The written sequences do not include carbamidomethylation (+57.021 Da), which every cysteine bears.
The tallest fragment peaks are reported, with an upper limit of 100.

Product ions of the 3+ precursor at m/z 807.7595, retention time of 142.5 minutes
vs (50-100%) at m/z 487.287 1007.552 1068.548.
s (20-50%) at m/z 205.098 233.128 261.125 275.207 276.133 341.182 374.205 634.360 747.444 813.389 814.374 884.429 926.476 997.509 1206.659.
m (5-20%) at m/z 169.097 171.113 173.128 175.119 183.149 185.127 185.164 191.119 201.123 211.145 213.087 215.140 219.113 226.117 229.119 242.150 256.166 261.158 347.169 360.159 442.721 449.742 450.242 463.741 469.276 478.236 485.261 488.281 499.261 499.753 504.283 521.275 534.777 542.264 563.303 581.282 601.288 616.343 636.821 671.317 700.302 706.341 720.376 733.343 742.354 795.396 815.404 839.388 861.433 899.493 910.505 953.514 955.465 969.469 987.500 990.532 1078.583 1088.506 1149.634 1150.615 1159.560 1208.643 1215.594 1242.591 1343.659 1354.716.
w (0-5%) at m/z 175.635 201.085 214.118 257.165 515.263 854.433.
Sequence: LSGFHEAALAAFGAAPYIFPDKK, 0.99
Formula: C116H169N27O30; Monoisotopic mass: 2420.2529 Da; Share of listed intensity explained: 73%; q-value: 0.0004; Taxon: Cupriavidus metallidurans; Neutral mass: 2420.257 Da; Cleavage: one end was not made by the enzyme; Residues whose order the peaks leave open: L1-S2, G3-H5, P20-D21
What each peak is: 169.10 = AP internal, 173.13 = a2, 185.13 = AL internal, 191.12 = AF-CO internal, 201.09 = EA internal, 201.12 = b2, 205.10 = GF internal, 213.09 = PD internal, 219.11 = AF internal, 233.13 = PY-CO internal, 256.17 = AAL internal, 261.13 = PY internal, 261.16 = IF internal, 275.21 = y2, 276.13 = AFG internal, 341.18 = PDK internal, 347.17 = AAFG internal, 360.16 = FPD internal, 374.21 = PYI internal, 463.74 = b9++, 469.28 = y4-H2O, 487.29 = y4, 499.26 = b10++, 504.28 = y8++, 521.28 = PYIF internal, 534.78 = b11++, 542.26 = b5, 616.34 = y5-H2O, 634.36 = y5, 636.82 = b13++, 671.32 = b6, 742.35 = b7, 747.44 = y6, 813.39 = b8, 910.51 = y7, 926.48 = b9, 990.53 = y8-NH3, 997.51 = b10, 1007.55 = y8, 1068.55 = b11, 1078.58 = y9, 1149.63 = y10, 1206.66 = y11, 1343.66 = b14

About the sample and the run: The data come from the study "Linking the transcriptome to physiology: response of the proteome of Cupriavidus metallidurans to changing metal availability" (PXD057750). Organism of origin: Cupriavidus metallidurans CH34. Experimental condition: medium: Tris-buffered mineral salt medium with sodium gluconate. Protein digestion was performed with trypsin. The fragmentation method was HCD, and the measurements were made on Orbitrap Exploris 480.